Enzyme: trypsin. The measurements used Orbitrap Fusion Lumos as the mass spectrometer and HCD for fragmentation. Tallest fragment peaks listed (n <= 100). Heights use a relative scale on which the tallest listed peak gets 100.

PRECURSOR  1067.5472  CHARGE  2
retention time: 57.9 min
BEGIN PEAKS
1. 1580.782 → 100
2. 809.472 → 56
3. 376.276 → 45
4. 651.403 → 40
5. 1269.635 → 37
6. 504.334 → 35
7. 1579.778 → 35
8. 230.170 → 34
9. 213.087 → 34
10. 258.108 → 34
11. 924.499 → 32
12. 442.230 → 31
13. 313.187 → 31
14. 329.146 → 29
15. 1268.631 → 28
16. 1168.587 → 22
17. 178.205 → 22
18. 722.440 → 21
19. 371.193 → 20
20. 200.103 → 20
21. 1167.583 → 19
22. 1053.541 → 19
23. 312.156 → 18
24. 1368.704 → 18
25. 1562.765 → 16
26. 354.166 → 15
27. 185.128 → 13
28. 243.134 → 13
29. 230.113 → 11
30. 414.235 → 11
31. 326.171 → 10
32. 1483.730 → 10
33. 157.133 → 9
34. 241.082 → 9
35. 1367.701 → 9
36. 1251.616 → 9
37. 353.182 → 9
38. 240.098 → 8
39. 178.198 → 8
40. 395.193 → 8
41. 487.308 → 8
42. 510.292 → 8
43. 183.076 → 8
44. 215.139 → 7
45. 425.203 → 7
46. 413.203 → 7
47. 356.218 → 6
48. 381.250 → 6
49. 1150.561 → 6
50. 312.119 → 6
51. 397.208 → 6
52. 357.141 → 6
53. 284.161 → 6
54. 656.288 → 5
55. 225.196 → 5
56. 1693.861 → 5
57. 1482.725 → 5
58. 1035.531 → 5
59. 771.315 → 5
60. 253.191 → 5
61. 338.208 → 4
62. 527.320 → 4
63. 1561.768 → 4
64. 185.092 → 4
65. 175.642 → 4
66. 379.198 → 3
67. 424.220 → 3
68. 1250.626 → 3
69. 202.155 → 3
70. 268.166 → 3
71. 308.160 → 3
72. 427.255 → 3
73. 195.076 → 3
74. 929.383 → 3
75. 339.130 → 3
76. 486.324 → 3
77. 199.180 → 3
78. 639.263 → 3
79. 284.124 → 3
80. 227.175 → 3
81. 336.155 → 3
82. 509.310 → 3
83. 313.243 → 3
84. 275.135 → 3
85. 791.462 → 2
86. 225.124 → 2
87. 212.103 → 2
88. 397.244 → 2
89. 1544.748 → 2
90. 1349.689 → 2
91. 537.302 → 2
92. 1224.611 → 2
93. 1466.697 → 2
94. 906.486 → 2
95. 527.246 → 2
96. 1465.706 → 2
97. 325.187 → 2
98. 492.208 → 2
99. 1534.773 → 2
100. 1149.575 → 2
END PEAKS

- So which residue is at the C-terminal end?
  Lysine [K].

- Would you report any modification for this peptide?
  Yes. The peptide carries the following: a TMT 6/10/11-plex tag on K17.

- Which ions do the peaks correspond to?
  a2 157.13, int. PD-CO 185.09, b2 185.13, int. AQ 200.10, int. PD 213.09, int. EL-CO 215.14, int. EL-H2O 225.12, int. QE-CO 230.11, tag ion 230.17, int. QE-H2O 240.10, int. EL 243.13, int. QE 258.11, int. PDV 312.16, b3 313.19, int. LPD 326.17, int. AQE 329.15, int. QEL-H2O 353.18, int. QEL 371.19, y1 376.28, int. PDVT 413.20, a4 414.24, b4-H2O 424.22, b4-NH3 425.20, b4 442.23, y2-H2O 486.32, y2-NH3 487.31, y2 504.33, int. PDVTN 527.25, b5-H2O 537.30, y3 651.40, int. PDVTNE 656.29, y4 722.44, y5-H2O 791.46, y5 809.47, y6-H2O 906.49, y6 924.50, y7-H2O 1035.53, y7 1053.54, y8-H2O 1149.58, y8-NH3 1150.56, y8 1167.58, y8 isotope 1168.59, y9-H2O 1250.63, y9-NH3 1251.62, y9 1268.63, y9 isotope 1269.64, y10-H2O 1349.69, y10 1367.70, y11 1482.73, y12-H2O 1561.77, y12-NH3 1562.77, y12 1579.78

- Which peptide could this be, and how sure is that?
  LAQELPDVTNEDSAFQK[+229.1629]
Confidence: confident